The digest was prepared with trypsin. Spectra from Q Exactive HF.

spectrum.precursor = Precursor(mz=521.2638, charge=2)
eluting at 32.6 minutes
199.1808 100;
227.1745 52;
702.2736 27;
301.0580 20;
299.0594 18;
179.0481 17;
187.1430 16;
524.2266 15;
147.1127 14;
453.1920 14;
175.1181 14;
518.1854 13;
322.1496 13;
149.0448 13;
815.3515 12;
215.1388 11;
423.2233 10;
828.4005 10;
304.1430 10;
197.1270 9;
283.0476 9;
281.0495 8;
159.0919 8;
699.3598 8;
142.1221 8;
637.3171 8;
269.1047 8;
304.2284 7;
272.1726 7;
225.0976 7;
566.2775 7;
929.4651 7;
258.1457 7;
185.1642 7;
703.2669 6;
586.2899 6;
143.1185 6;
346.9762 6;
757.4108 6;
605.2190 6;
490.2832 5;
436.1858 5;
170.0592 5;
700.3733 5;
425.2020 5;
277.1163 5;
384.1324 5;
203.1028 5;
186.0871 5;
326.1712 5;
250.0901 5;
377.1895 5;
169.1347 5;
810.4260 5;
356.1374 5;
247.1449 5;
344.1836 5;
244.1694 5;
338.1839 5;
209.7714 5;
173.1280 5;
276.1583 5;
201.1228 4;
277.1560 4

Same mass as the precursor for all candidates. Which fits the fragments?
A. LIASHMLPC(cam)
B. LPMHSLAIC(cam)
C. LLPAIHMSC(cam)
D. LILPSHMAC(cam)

(D)

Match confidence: near certain
Identified fragments: y1 179.0481 | y2 250.0901 | y4 518.1854 | y5 605.2190 | y6 702.2736 | y7 815.3515 | b2 227.1745 | a2 199.1808 | internal PSH-H2O 304.1430 | internal PSH 322.1496 | internal SHM 356.1374 | internal PSHM 453.1920 | internal PSHMA 524.2266